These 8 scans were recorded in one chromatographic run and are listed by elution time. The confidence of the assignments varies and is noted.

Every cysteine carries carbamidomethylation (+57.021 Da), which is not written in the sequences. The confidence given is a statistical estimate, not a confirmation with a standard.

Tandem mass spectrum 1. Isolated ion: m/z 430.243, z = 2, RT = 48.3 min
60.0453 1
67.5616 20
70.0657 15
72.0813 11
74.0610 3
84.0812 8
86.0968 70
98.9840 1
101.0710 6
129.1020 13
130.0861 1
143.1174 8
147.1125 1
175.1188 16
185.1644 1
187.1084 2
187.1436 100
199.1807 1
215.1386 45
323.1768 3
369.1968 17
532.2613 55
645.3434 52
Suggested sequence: TLIYGHR
Match confidence: likely, 65%
Other contenders: none
What each peak is: 74.0610: a_1, 86.0968: immonium L/I, 175.1188: y_1, 187.1436: a_2, 215.1386: b_2, 323.1768: y_5 2+, 369.1968: y_3, 532.2613: y_4, 645.3434: y_5

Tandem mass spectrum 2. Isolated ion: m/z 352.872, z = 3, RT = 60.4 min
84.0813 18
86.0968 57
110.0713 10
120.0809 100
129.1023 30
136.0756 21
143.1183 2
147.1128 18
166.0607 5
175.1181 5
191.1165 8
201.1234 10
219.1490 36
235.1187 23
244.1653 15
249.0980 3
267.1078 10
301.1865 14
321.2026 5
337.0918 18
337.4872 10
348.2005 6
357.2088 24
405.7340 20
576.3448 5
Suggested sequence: FVPHFKPGK
Match confidence: very likely, 90%
Other contenders: none
Calculated monoisotopic mass: 1055.5916 Da | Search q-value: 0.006 | Source protein: Integration host factor subunit beta (ihfB, P0A128) | Position in protein: 76-84 | Organism: Pseudomonas putida
What each peak is: 84.0813: immonium K-NH3, 110.0713: immonium H, 120.0809: immonium F, 129.1023: y_1-H2O, 147.1128: y_1, 219.1490: a_2, 235.1187: int PH, 301.1865: y_3, 357.2088: y_6 2+, 405.7340: y_7 2+, 576.3448: y_5

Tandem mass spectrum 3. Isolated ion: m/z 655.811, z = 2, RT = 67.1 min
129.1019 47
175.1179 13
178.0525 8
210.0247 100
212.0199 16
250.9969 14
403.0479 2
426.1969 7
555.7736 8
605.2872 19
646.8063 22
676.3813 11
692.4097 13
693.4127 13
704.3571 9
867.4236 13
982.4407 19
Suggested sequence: EAKDYVSEVDR
Match confidence: near certain, 98%
Other contenders: none
Calculated monoisotopic mass: 1309.6150 Da | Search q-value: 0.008 | Source protein: Inositol-1-monophosphatase (suhB, Q88PL2) | Position in protein: 35-45 | Organism: Pseudomonas putida
What each peak is: 175.1179: y_1, 426.1969: b_4-H2O, 555.7736: y_9 2+, 605.2872: y_5, 646.8063: p-H2O 2+, 704.3571: y_6, 867.4236: y_7, 982.4407: y_8

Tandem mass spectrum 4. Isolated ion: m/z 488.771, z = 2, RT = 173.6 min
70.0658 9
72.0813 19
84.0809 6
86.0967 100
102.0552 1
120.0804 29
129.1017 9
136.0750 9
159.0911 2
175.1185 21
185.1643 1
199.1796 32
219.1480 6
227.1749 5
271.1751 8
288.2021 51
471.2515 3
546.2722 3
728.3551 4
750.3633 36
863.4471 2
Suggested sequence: LLGFGQWR
Match confidence: toss-up, 40%
Other contenders: LIGFGQWR (toss-up, 40%)
Mass alone cannot separate the I and L versions.
What each peak is for the leading candidate: 86.0967: immonium L/I, 120.0804: immonium F, 159.0911: immonium W, 175.1185: y_1, 199.1796: a_2, 227.1749: b_2, 546.2722: y_4, 750.3633: y_6, 863.4471: y_7

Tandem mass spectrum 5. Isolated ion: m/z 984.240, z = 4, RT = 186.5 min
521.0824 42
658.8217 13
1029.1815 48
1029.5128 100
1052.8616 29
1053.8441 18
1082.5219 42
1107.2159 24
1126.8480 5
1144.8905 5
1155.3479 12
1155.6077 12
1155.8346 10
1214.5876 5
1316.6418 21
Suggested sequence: unknown

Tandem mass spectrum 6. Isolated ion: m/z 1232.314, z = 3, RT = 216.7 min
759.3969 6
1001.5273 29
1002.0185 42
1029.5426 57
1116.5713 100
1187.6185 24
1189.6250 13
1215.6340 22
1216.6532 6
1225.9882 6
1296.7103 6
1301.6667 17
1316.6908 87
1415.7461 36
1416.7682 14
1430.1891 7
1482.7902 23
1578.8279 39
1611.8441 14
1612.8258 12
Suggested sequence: MVVRQPLELTESTEKFDIYVTVSGGGVSGQAGAIR
Match confidence: toss-up, 60%
Other contenders: none
What each peak is: 759.3969: y_8, 1029.5426: y_12, 1116.5713: y_13, 1215.6340: y_14, 1296.7103: b_11, 1316.6908: y_15, 1415.7461: y_16, 1578.8279: y_17

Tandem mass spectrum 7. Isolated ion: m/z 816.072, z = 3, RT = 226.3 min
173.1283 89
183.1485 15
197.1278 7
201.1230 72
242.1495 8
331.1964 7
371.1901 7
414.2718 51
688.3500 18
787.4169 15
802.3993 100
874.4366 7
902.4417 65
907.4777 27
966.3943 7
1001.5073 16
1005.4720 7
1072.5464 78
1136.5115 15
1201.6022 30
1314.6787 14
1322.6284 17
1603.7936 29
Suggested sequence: SITSDEPLPALSVMYHVSDAWK
Match confidence: very likely, 90%
Other contenders: none
Calculated monoisotopic mass: 2445.1886 Da | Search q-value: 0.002 | Source protein: TonB-dependent siderophore receptor (Pput_0897, A5VYU9) | Position in protein: 538-559 | Organism: Pseudomonas putida
What each peak is: 173.1283: a_2, 201.1230: b_2, 371.1901: b_4-H2O, 802.3993: y_14 2+, 907.4777: y_16 2+, 1005.4720: y_8, 1136.5115: y_9, 1322.6284: y_11, 1603.7936: y_14
Probable second peptide in the scan: QGFAGWQVEQLEAVDVIEDSPK (3+), giving 331.1964: y_3, 688.3500: y_6, 787.4169: y_7, 902.4417: y_8, 1001.5073: y_9, 1072.5464: y_10, 1314.6787: y_12

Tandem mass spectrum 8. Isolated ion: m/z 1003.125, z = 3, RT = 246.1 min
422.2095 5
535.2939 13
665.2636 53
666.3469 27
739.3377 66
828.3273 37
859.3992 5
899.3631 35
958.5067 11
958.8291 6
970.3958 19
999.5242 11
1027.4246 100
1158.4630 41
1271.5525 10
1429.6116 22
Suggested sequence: NHAVVM[+15.9949]PDADLDNAVSALMGAAYGSCGER
Match confidence: very likely, 90%
Other contenders: none
Calculated monoisotopic mass: 3006.3270 Da | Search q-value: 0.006 | Source protein: methylmalonate-semialdehyde dehydrogenase (CoA acylating) (BGP80_06365, A0A2S3W9J5) | Position in protein: 251-279 | Organism: Pseudomonas putida
What each peak is: 422.2095: b_4, 665.2636: y_6, 828.3273: y_7, 899.3631: y_8, 970.3958: y_9, 1027.4246: y_10, 1158.4630: y_11, 1271.5525: y_12, 1429.6116: y_14

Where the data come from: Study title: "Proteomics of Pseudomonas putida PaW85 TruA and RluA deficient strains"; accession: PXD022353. The sample originates from Pseudomonas putida KT2440. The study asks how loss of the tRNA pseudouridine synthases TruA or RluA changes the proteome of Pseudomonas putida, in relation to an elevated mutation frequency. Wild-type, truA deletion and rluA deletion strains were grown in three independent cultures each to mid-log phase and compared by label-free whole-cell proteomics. The sample: strain: PaW85 (KT2440 isogenic); material: whole cells; genotype: rluA deletion; medium: M9 glucose + casamino acids; time: mid-log phase. The protease used was trypsin. MS used: LTQ Orbitrap XL.